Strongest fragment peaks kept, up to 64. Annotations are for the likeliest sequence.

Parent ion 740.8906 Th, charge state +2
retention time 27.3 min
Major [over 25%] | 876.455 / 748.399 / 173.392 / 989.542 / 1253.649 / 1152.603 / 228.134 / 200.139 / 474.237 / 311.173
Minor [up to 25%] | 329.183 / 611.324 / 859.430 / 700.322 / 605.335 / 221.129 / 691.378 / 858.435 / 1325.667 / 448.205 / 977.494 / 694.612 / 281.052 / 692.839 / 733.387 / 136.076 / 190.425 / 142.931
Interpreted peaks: 691.378 = y6, 748.399 = y7, 876.455 = y8, 989.542 = y9, 1152.603 = y10, 1253.649 = y11, 228.134 = b2, 329.183 = b3, 605.335 = b5, 733.387 = b6, 858.435 = y8-H2O, 859.430 = y8-NH3, 311.173 = b3-H2O, 474.237 = b4-H2O, 200.139 = a2, 136.076 = immonium Y
Putative IDs:
* NLTYLQGTTNVTR, probability 99%
PTMs: none; Chemical formula: C63H105N19O22; Calculated mass: 1479.7682 Da; Error: -1.0 ppm; Matched intensity: 76%; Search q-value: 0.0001; Protein: NADH-quinone oxidoreductase subunit D (nqo4, A0A0D8FXH2); Protein positions: 113-125; Taxon: Ferrimicrobium acidiphilum; Peptide ends: one end was not made by the enzyme

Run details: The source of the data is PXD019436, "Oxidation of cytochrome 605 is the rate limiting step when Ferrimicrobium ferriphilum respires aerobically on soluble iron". Sample species: Ferrimicrobium acidiphilum DSM 19497. Proteolysis was carried out with trypsin. The peptide ions were fragmented by HCD; the mass spectrometer was Orbitrap Fusion.